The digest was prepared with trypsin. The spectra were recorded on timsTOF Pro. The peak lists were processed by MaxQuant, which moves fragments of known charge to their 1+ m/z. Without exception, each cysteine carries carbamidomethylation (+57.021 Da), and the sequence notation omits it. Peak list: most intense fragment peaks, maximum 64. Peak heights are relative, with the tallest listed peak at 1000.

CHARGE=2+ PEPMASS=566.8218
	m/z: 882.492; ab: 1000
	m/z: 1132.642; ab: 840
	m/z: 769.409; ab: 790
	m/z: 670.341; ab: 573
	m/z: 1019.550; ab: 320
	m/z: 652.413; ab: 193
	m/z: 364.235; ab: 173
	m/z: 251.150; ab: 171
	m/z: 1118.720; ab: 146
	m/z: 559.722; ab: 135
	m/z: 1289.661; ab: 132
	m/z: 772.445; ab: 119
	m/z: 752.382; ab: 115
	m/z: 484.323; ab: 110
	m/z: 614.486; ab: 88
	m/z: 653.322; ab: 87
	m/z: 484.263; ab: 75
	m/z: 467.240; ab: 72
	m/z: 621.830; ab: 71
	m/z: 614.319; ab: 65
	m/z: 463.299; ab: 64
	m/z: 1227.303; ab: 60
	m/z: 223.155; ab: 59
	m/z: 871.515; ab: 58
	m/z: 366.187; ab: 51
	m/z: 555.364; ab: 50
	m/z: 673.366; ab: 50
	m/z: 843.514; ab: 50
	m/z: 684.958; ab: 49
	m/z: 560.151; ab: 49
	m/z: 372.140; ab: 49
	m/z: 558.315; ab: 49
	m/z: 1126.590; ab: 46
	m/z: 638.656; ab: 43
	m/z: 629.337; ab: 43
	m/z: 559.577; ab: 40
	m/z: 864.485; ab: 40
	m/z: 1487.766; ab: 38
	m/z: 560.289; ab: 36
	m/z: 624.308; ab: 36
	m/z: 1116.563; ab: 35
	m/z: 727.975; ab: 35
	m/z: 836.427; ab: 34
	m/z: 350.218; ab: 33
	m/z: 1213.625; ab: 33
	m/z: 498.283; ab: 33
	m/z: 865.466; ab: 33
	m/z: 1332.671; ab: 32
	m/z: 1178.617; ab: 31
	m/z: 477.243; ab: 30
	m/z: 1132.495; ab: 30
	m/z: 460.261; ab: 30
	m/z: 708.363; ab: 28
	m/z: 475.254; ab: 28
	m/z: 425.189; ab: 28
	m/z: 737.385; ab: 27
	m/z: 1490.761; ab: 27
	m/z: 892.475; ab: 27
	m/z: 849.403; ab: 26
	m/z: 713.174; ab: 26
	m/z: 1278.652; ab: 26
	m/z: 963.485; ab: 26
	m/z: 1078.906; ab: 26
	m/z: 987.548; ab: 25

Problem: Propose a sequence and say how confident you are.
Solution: LHLVWTHAR, confident

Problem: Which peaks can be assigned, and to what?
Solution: 223.155 [a2], 251.150 [b2], 350.218 [internal HLV], 364.235 [b3], 366.187 [y3-17], 425.189 [internal WTH], 463.299 [b4], 467.240 [y4-17], 484.263 [y4], 670.341 [y5], 752.382 [y6-17], 769.409 [y6], 864.485 [y7-18], 865.466 [y7-17], 882.492 [y7], 1019.550 [y8], 1132.642 [precursor]

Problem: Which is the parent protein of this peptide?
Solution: Ubiquitin carboxyl-terminal hydrolase 22 (Usp22, Q5DU02), residues 245 to 253.

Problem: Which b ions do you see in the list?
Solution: b2, b3 and b4.

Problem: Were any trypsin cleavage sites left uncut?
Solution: None present.